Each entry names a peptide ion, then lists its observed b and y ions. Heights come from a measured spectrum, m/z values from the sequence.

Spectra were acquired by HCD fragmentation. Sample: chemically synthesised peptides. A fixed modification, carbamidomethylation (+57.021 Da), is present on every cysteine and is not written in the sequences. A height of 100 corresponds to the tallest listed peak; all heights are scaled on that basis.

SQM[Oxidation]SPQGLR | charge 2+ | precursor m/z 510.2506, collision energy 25
175.119	11 = y1+
216.098	75 = b2+
285.672	1 = y5++
288.203	2 = y2+
329.188	1 = y6++
345.224	14 = y3+
363.133	17 = b3+
402.705	14 = y7++
450.165	12 = b4+
466.735	9 = y8++
473.283	4 = y4+
547.218	1 = b5+
570.336	52 = y5+
657.368	60 = y6+
675.277	4 = b6+
732.298	1 = b7+
804.403	100 = y7+
845.382	4 = b8+
932.462	1 = y8+

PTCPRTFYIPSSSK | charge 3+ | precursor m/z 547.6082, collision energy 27
147.113	7 = y1+
199.108	15 = b2+
234.145	6 = y2+
253.134	10 = y5++
306.650	1 = b5++
309.676	1 = y6++
321.177	4 = y3+
357.174	1 = b6++
359.138	4 = b3+
408.209	3 = y4+
430.708	4 = b7++
505.262	52 = y5+
512.239	19 = b8++
568.781	11 = b9++
593.317	1 = y10++
612.292	1 = b5+
617.308	1 = b10++
618.346	5 = y6+
641.843	36 = y11++
660.824	1 = b11++
704.340	1 = b12++
721.858	75 = y12++
772.382	100 = y13++
781.409	4 = y7+
860.408	3 = b7+
928.477	1 = y8+
1023.472	11 = b8+
1029.525	1 = y9+
1136.556	9 = b9+
1282.679	1 = y11+

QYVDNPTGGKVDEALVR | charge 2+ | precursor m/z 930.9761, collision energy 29
175.119	12 = y1+
292.129	18 = b2+
458.309	12 = y4+
587.351	29 = y5+
621.346	51 = y12++
678.367	60 = y13++
735.881	18 = y14++
785.415	45 = y15++
801.446	15 = y7+
866.947	13 = y16++
986.563	12 = y9+
1043.584	35 = y10+
1241.685	100 = y12+
1355.728	29 = y13+
1470.755	35 = y14+

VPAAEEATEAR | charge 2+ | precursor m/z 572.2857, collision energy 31
175.119	3 = y1+
197.128	10 = b2+
246.156	7 = y2+
268.166	5 = b3+
339.203	4 = b4+
375.199	2 = y3+
403.188	1 = y7++
468.245	3 = b5+
474.225	1 = y9++
476.246	4 = y4+
522.751	100 = y10++
547.283	7 = y5+
597.288	1 = b6+
668.325	1 = b7+
676.326	11 = y6+
805.369	12 = y7+
876.406	18 = y8+
898.415	1 = b9+
947.443	24 = y9+
1044.496	6 = y10+

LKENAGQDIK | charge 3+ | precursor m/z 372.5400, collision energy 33
147.113	100 = y1+
242.186	24 = b2+
243.140	7 = b4++
260.197	67 = y2+
371.229	15 = b3+
375.224	39 = y3+
485.272	24 = b4+
501.764	15 = y9++
503.282	15 = y4+
560.304	47 = y5+
613.330	4 = b6+
631.341	10 = y6+
745.384	10 = y7+
874.427	8 = y8+

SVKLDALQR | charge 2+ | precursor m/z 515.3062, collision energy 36
175.119	14 = y1+
187.108	7 = b2+
272.160	1 = b5++
303.178	5 = y2+
315.203	2 = b3+
416.262	6 = y3+
422.256	32 = y7++
428.287	8 = b4+
471.790	1 = y8++
487.299	59 = y4+
543.314	2 = b5+
602.326	80 = y5+
614.351	1 = b6+
715.410	100 = y6+
843.505	54 = y7+

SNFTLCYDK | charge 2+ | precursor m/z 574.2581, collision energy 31
147.113	11 = y1+
202.082	100 = b2+
262.140	20 = y2+
349.151	11 = b3+
400.186	1 = y6++
425.203	32 = y3+
450.198	3 = b4+
473.721	3 = y7++
530.742	1 = y8++
585.234	63 = y4+
698.318	83 = y5+
723.313	1 = b6+
799.365	82 = y6+
946.434	70 = y7+
1060.477	2 = y8+

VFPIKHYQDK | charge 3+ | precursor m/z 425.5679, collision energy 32
147.113	31 = y1+
247.144	24 = b2+
262.140	25 = y2+
345.664	8 = y5++
390.198	13 = y3+
409.711	19 = y6++
466.253	15 = y7++
514.780	100 = y8++
553.262	52 = y4+
588.314	12 = y9++
690.321	79 = y5+
818.416	76 = y6+
931.500	20 = y7+

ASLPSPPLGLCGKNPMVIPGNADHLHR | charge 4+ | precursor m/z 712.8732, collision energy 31
159.076	7 = b2+
175.119	15 = y1+
281.664	6 = y4++
312.178	2 = y2+
456.245	2 = b5+
486.254	12 = y13+++
508.755	77 = y9++
524.268	1 = y14+++
562.321	17 = y4+
565.297	14 = y10++
614.831	3 = y11++
639.317	3 = y17+++
639.847	3 = b13++
677.348	9 = y5+
680.351	7 = y12++
728.878	19 = y13++
748.385	6 = y6+
766.065	7 = y21+++
785.899	6 = y14++
798.416	38 = y22+++
827.427	8 = y23+++
846.438	3 = b25+++
859.777	6 = y24+++
860.450	13 = b17++
862.428	3 = y7+
919.449	10 = y8+
958.473	12 = y17++
1016.502	100 = y9+
1129.586	14 = y10+
1148.594	7 = y21++
1228.655	6 = y11+

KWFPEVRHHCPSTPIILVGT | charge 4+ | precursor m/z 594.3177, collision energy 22
120.066	16 = y1+
177.087	18 = y2+
276.155	6 = y3+
389.239	2 = y4+
459.893	10 = b10+++
540.791	1 = b8++
554.937	11 = b13+++
587.288	2 = b14+++
609.320	3 = b9++
624.982	44 = b15+++
662.677	100 = b16+++
688.345	3 = b5+
689.335	12 = b10++
700.372	66 = b17+++
733.395	9 = b18+++
752.402	5 = b19+++
831.902	5 = b13++
936.970	28 = b15++
993.512	42 = b16++
1050.054	15 = b17++

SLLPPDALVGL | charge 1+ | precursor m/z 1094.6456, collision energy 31
201.123	3 = b2+
314.207	3 = b3+
411.260	2 = b4+
684.393	2 = y7+
694.377	10 = b7+
781.445	100 = y8+
807.461	9 = b8+
894.529	3 = y9+
906.529	8 = b9+
963.551	1 = b10+